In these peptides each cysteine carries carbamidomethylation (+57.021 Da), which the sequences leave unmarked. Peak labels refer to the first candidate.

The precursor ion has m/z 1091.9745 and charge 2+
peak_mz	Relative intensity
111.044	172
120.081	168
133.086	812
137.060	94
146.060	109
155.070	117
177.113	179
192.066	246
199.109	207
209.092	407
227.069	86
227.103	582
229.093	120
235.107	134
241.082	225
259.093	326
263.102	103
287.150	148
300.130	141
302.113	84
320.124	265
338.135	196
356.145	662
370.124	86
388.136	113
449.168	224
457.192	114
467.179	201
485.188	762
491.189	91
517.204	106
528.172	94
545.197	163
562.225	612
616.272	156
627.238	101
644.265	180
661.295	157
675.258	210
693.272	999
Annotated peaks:
209.092	y1 +W(kyn)
338.135	y2 +E
467.179	y3 +E
693.272	y5 +PE
263.102	b2 +DF
491.189	b4 +NN
562.225	b5 +A
661.295	b6 +V
320.124	y2-H2O
449.168	y3-H2O
675.258	y5-H2O
545.197	b5-NH3
644.265	b6-NH3
235.107	a2
199.109	EP-CO internal
227.103	EP internal
229.093	NN internal
241.082	EE-H2O internal
259.093	EE internal
300.130	NNA internal
356.145	EPE internal
370.124	EEE-H2O internal
388.136	EEE internal
485.188	EPEE internal
120.081	Imm-F
Best match: DFNNAVSTVDQGLEPEEEW(kyn) (about even)
Measured neutral mass: 2181.934 Da

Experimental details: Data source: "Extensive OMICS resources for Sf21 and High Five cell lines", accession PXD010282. The study covers Spodoptera frugiperda and Trichoplusia ni. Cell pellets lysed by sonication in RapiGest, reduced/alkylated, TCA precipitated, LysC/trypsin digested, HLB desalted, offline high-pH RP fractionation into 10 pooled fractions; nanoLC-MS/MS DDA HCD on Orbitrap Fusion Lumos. Experimental condition: strain: Sf21; material: cells; extract: tryptic peptides, high pH reversed-phase prefractionated; method: MaxQuant Andromeda peak list, HCD FTMS. Proteins were subjected to digestion with trypsin. Peaks come from MaxQuant's processed lists, in which most multiply charged fragments are given as 1+.